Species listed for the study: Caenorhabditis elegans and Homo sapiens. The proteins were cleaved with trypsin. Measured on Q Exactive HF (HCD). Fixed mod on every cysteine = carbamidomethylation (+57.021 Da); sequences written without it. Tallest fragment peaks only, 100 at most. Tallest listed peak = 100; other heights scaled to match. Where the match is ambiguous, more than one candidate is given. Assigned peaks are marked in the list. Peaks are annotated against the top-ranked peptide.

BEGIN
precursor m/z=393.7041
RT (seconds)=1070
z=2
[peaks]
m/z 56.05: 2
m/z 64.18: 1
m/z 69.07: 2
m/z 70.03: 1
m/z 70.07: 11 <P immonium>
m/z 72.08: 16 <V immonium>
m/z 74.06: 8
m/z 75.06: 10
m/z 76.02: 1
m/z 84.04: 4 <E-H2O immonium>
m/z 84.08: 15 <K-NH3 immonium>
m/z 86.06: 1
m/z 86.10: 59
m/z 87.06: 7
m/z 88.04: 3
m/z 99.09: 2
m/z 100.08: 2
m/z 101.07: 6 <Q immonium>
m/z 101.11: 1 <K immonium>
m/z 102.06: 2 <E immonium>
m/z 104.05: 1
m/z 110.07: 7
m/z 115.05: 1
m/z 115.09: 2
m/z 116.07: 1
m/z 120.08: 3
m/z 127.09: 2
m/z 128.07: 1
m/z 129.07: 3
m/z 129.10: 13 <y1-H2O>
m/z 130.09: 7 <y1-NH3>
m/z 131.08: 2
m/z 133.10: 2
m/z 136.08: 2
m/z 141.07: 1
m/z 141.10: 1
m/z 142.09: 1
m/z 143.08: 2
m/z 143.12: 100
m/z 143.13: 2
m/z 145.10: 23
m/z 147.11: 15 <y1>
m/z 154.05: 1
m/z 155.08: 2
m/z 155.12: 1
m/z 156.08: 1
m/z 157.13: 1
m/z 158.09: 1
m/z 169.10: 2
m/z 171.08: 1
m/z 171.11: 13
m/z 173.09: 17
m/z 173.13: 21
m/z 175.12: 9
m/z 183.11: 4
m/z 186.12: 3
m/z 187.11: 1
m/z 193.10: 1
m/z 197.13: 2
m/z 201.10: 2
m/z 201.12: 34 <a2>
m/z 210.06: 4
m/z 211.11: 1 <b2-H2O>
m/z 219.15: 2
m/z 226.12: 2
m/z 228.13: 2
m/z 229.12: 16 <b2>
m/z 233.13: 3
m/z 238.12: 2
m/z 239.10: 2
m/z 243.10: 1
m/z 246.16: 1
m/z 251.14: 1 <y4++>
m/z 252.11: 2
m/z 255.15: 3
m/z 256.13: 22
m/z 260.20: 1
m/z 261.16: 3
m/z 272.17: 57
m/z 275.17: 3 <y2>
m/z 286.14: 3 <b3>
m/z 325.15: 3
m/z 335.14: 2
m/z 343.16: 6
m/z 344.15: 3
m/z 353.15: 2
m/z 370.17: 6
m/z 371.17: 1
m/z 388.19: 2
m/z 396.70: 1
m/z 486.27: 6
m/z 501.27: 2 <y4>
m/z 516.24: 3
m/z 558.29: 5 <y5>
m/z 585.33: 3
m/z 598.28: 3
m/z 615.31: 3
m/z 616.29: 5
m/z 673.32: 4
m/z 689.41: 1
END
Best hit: VEGEPQK
Confidence in the match: 80%
Precursor neutral mass: 785.394 Da